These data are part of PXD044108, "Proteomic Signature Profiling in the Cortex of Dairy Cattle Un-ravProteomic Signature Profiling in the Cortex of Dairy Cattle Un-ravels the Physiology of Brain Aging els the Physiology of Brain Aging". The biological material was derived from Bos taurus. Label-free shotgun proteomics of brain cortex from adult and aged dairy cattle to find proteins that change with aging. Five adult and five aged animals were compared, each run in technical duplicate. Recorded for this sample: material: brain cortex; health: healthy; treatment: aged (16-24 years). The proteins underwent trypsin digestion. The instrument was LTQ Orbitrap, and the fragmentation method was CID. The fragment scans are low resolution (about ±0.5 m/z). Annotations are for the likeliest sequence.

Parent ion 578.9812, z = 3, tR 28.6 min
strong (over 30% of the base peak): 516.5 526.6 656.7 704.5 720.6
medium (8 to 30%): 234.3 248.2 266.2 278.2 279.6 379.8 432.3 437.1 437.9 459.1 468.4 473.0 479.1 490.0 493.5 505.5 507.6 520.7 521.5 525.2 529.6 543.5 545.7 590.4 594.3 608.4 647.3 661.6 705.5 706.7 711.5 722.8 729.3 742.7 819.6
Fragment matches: 234.3 -> y2; 505.5 -> y5; 704.5 -> y7; 819.6 -> y8; 479.1 -> y9^2; 656.7 -> y13^2; 720.6 -> y14^2; 526.6 -> y15^3; 594.3 -> b6; 459.1 -> b9^2; 516.5 -> b10^2; 278.2 -> b3-H2O; 507.6 -> y10^2 or b10-H2O^2; 705.5 -> y7 iso1
Peptide candidates:
- SAHKGLKGHDAQGTLSK (99%)
Calculated monoisotopic mass: 1733.9173 Da
Share of listed intensity explained: 59%
Bond coverage: 9 of 16
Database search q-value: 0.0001
Protein match: Myelin basic protein (MBP, P02687)
Taxon: Bos taurus
Order not fixed by the main ion series: S1-A2, G5-L6, K7-G8, A11-Q12, G13-L15, S16-K17